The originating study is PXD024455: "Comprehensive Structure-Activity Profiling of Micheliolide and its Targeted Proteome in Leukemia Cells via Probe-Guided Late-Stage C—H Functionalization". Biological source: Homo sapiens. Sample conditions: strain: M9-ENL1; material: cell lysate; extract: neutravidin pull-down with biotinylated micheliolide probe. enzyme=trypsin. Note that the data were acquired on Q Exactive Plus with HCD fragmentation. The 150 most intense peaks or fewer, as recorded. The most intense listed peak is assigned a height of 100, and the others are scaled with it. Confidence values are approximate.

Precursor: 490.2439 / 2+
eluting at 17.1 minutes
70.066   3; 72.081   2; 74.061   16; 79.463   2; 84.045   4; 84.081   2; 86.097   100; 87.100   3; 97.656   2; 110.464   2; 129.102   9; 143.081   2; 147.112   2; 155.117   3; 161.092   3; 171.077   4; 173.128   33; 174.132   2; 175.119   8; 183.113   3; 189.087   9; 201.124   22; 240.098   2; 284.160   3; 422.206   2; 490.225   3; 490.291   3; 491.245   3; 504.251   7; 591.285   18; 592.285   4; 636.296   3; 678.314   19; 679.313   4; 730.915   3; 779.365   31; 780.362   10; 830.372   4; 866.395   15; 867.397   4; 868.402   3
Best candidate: LSTSSNSQR
Estimated confidence: secure, 99%
PTMs: none; Elemental formula: C37H66N14O17; Intensity explained: 86%; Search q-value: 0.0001; Protein: E3 ubiquitin-protein ligase RNF213 (RNF213, Q63HN8); Protein positions: 1199-1207; Taxon: Homo sapiens; Order not shown by the fragments: N6-Q8
Identified fragments: {"86.097": "Imm-L/I", "173.128": "a(2)", "779.365": "y(7)", "201.124": "b(2)", "678.314": "y(6)", "591.285": "y(5)", "74.061": "Imm-T", "866.395": "y(8)", "780.362": "y(7) isotope", "189.087": "internal ST", "175.119": "y(1)", "504.251": "y(4)", "84.045": "Imm-Q-NH3", "679.313": "y(6) isotope", "171.077": "internal ST-H2O", "592.285": "y(5) isotope", "867.397": "y(8) isotope", "183.113": "b(2)-H2O", "284.160": "b(3)-H2O", "87.100": "Imm-L/I isotope", "161.092": "internal ST-CO", "868.402": "y(8) 2nd isotope", "174.132": "a(2) isotope"}